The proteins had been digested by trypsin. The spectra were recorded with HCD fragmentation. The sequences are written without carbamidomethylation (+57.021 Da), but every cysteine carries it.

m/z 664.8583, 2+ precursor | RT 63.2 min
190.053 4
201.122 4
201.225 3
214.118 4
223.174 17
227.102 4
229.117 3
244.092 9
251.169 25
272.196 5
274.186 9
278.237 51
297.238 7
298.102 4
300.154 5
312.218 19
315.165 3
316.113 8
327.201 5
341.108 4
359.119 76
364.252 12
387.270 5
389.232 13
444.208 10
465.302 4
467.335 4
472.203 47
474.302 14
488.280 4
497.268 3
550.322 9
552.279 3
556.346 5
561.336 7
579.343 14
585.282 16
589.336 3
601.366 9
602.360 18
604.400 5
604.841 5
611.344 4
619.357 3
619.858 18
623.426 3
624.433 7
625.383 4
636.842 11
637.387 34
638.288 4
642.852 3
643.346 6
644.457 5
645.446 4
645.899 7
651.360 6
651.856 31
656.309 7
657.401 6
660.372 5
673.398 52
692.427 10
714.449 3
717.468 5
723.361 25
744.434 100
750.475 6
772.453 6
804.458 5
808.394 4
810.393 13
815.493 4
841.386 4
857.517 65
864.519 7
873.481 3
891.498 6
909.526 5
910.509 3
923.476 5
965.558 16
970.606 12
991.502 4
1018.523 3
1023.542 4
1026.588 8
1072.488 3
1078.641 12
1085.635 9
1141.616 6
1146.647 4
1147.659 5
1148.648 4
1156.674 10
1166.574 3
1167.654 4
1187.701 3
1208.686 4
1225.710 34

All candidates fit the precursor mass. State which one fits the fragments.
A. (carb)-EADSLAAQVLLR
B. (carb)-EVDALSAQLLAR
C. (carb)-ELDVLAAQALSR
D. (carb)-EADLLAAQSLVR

D ((carb)-EADLLAAQSLVR). b and y ion matches: 5 for A, 1 for B, 1 for C and 14 for D.

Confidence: confident
Annotation:
m/z 274.186: y2
m/z 387.270: y3
m/z 474.302: y4
m/z 602.360: y5
m/z 673.398: y6
m/z 744.434: y7
m/z 857.517: y8
m/z 970.606: y9
m/z 1085.635: y10
m/z 1156.674: y11
m/z 244.092: b2
m/z 359.119: b3
m/z 472.203: b4
m/z 585.282: b5
m/z 341.108: b3-H2O
m/z 444.208: a4
m/z 300.154: int ADL